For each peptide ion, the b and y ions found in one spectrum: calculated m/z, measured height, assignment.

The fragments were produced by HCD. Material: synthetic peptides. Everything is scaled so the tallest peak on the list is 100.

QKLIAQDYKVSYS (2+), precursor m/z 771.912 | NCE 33
106.050[2] = y1
257.161[31] = b2
269.113[37] = y2
356.145[8] = y3
370.245[100] = b3
399.229[3] = b7²⁺
455.214[3] = y4
483.329[21] = b4
544.809[3] = b9²⁺
554.366[7] = b5
583.309[32] = y5
594.343[2] = b10²⁺
682.425[4] = b6
707.882[4] = y12²⁺
746.372[26] = y6
797.452[8] = b7
861.399[13] = y7
960.515[14] = b8
989.457[10] = y8
1060.495[37] = y9
1088.610[6] = b9
1173.579[14] = y10
1286.663[13] = y11

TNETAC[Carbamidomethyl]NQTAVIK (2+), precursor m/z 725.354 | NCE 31
147.113[39] = y1
216.098[100] = b2
260.197[45] = y2
345.140[68] = b3
359.265[22] = y3
430.302[18] = y4
446.188[8] = b4
517.225[7] = b5
531.350[21] = y5
659.409[7] = y6
773.452[39] = y7
933.482[76] = y8
1004.519[75] = y9
1105.567[64] = y10
1234.610[31] = y11

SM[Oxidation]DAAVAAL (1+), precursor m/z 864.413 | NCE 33
132.102[2] = y1
203.139[7] = y2
235.075[35] = b2
274.176[3] = y3
350.102[100] = b3
373.245[2] = y4
421.139[92] = b4
492.176[98] = b5
591.244[25] = b6
662.281[12] = b7
733.319[4] = b8

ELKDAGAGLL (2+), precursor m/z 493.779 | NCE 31
132.102[66] = y1
245.186[7] = y2
343.179[6] = b7²⁺
614.314[21] = b6
685.352[10] = b7
742.373[100] = b8
744.425[7] = y8
855.457[37] = b9